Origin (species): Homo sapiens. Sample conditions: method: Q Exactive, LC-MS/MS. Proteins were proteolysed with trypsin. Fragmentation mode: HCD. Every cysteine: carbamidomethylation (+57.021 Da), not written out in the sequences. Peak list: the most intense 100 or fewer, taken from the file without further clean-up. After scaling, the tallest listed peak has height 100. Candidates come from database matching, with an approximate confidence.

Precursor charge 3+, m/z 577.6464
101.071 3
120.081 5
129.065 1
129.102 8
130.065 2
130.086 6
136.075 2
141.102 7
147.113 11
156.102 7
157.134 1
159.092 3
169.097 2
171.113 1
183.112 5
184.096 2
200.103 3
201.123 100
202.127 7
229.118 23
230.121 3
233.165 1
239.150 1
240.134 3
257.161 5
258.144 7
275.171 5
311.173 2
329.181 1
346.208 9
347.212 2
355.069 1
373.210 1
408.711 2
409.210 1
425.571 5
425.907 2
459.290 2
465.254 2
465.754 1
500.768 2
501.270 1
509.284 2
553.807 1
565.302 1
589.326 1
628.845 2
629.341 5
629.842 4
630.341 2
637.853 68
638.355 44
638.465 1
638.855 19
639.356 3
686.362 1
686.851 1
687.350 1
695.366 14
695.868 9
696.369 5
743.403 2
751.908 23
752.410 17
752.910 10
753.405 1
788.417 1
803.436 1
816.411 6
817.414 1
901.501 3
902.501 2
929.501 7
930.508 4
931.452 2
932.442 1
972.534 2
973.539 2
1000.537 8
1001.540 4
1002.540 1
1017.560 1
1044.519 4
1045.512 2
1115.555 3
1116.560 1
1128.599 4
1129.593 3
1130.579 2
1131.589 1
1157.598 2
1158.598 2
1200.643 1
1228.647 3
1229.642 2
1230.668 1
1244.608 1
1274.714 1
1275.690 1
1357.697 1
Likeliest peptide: DIIDPAFRASWIAQK, probability 99%
Theoretical neutral mass: 1729.9152 Da; Precursor mass error: +1.3 ppm; Bond coverage: 10 of 14; Species: Homo sapiens
Peak assignments:
- y(1) +K, 147.113
- y(2) +Q, 275.171
- y(3) +A, 346.208
- y(4) +I, 459.290
- y(7) +ASW, 803.436
- y(9)(2+) +FR, 553.807
- y(10)(2+) +A, 589.326
- y(11)(2+) +P, 637.853
- y(12)(2+) +D, 695.366
- y(13)(2+) +I, 751.908
- b(2) +DI, 229.118
- y(1)-18, 129.102
- y(1)-17, 130.086
- y(2)-18, 257.161
- y(2)-17, 258.144
- y(3)-17, 329.181
- y(11)-18(2+), 628.845
- y(11)-17(2+), 629.341
- y(12)-18(2+), 686.362
- y(12)-17(2+), 686.851
- a(2), 201.123
- int PA-28, 141.102
- int PA, 169.097
- int AQ, 200.103
- imm Q, 101.071
- imm F, 120.081
- imm W, 159.092
- a(2) M+1, 202.127
- b(2) M+1, 230.121
- y(3) M+1, 347.212
- y(11)-17(2+) M+1, 629.842
- y(11)-17(2+) M+2, 630.341
- y(11)(2+) M+1, 638.355
- y(11)(2+) M+2, 638.855
- y(11)(2+) M+3, 639.356
- y(12)-17(2+) M+1, 687.350
- y(12)(2+) M+1, 695.868
- y(12)(2+) M+2, 696.369
- y(13)(2+) M+1, 752.410
- y(13)(2+) M+2, 752.910
- y(13)(2+) M+3, 753.405